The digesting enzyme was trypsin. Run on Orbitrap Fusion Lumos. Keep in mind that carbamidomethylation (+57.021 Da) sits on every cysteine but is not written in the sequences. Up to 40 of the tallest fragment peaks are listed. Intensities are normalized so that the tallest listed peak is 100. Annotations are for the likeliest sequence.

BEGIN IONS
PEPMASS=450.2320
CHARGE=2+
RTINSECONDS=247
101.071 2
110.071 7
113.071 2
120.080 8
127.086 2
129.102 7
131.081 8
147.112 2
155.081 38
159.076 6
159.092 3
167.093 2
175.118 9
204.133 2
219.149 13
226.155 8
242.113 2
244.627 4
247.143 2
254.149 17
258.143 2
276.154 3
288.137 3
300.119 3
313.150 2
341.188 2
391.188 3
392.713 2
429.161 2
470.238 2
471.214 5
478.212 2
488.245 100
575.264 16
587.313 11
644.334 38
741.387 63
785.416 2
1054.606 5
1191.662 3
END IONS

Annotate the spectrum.
127.086 internal PG-CO | 131.081 a(2)+ | 155.081 internal PG | 159.076 b(2)+ | 175.118 y(1)+ | 242.113 internal SPG | 244.627 y(4)++ | 254.149 internal PGV | 313.150 b(4)+ | 391.188 y(3)+ | 470.238 y(4)-H2O+ | 471.214 y(4)-NH3+ | 488.245 y(4)+ | 587.313 y(5)+ | 644.334 y(6)+ | 741.387 y(7)+

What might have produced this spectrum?
ASPGVPSER
Confidence in the match: 99%
Could also be: none

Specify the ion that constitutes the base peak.
Peak m/z 488.245 -> y(4)+: the last 4 residues (PSER), charge 1+.

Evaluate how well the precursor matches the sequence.
m/z calculated: 450.2327. Resulting error: -1.6 ppm.

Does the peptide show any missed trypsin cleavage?
No, none.

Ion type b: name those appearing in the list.
b2 and b4.